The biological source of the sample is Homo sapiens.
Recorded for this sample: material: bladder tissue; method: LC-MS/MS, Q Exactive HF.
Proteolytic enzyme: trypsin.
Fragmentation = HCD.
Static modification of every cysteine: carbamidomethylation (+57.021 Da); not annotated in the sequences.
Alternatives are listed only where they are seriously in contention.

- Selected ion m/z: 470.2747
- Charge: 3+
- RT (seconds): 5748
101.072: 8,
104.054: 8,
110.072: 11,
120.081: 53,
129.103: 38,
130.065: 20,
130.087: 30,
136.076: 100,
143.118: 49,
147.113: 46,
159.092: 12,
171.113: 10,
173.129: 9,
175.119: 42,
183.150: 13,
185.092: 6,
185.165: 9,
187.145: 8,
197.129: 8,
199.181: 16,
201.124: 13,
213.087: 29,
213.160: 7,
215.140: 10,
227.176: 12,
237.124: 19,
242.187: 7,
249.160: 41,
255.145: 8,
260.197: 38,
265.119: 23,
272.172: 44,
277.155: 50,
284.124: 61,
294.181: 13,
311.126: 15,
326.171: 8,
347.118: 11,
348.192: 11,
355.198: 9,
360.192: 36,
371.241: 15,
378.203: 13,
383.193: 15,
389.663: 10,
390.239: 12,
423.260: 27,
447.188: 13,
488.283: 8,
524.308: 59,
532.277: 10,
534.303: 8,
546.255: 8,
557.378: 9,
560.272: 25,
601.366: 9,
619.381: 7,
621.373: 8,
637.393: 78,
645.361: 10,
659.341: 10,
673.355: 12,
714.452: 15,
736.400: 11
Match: YLIPDAVITYIK - 99%
Modified residues: none
Elemental formula: C69H109N13O18
Error: +0.6 ppm
Share of listed intensity explained: 51%
Bond coverage: 8 of 11
Species: Homo sapiens
Peak identities: 129.103 y1-H2O, 130.087 y1-NH3, 136.076 imm. Y, 147.113 y1, 242.187 y2-H2O, 249.160 a2, 260.197 y2, 277.155 b2, 284.124 int(PDA), 326.171 int(IPD), 360.192 int(ITY-H2O), 378.203 int(ITY), 383.193 int(PDAV), 390.239 b3, 423.260 y3, 524.308 y4, 619.381 y5-H2O, 637.393 y5, 645.361 a6, 673.355 b6